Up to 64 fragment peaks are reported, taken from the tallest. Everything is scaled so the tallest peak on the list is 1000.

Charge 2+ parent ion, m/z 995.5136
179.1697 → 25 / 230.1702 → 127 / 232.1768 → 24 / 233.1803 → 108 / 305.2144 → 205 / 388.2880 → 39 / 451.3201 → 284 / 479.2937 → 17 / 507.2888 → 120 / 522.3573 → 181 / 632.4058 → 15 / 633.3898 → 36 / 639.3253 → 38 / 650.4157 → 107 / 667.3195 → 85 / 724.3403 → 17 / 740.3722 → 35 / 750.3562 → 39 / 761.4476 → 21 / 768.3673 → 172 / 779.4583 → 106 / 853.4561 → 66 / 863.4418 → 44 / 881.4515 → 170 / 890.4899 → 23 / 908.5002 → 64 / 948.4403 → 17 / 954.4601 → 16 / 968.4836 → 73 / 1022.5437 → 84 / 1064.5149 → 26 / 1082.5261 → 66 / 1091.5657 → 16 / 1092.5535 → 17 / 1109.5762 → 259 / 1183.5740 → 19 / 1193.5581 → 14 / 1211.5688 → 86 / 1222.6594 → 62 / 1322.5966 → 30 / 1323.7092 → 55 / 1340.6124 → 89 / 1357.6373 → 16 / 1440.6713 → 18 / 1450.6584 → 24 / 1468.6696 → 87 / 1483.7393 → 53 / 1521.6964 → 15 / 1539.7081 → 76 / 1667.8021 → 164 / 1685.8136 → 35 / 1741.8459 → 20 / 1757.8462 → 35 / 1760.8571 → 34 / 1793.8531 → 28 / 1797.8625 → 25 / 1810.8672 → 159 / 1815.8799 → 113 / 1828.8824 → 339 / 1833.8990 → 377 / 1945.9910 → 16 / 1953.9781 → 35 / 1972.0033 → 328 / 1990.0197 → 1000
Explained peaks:
451.32  y1 +K[+304.2071]
522.36  y2 +A
650.42  y3 +Q
779.46  y4 +E
908.50  y5 +E
1022.54  y6 +N
1109.58  y7 +S
1222.66  y8 +I
1323.71  y9 +T
1483.74  y10 +C[+57.0215]
507.29  b1 +[+304.2071]-W[+15.9949]
667.32  b2 +C[+57.0215]
768.37  b3 +T
881.45  b4 +I
968.48  b5 +S
1082.53  b6 +N
1211.57  b7 +E
1340.61  b8 +E
1468.67  b9 +Q
1539.71  b10 +A
632.41  y3-H2O
633.39  y3-NH3
761.45  y4-H2O
890.49  y5-H2O
1091.57  y7-H2O
1092.55  y7-NH3
750.36  b3-H2O
863.44  b4-H2O
1064.51  b6-H2O
1193.56  b7-H2O
1322.60  b8-H2O
1450.66  b9-H2O
1521.70  b10-H2O
479.29  a1
639.33  a2
740.37  a3
853.46  a4
1183.57  a7
1440.67  a9
1990.02  prec
305.21  whole tag
Call: [+304.2071]-W[+15.9949]C[+57.0215]TISNEEQAK[+304.2071], probability 90%
Modifications: a TMTpro tag on the N-terminus, oxidation on W1, carbamidomethylation on C2 and a TMTpro tag on K11
Matched intensity: 66%
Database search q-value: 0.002
Observed mass: 1989.013 Da

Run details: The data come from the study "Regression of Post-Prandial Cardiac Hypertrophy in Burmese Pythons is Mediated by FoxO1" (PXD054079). The sample was taken from Python bivittatus. Sample details: material: heart ventricle tissue; mixed: pooled feeding timepoints (TMT multiplex). The peptides result from digestion with trypsin. Instrument used: Q Exactive HF-X. Processing: isotope clusters collapsed and converted to charge 1; other peaks left as measured.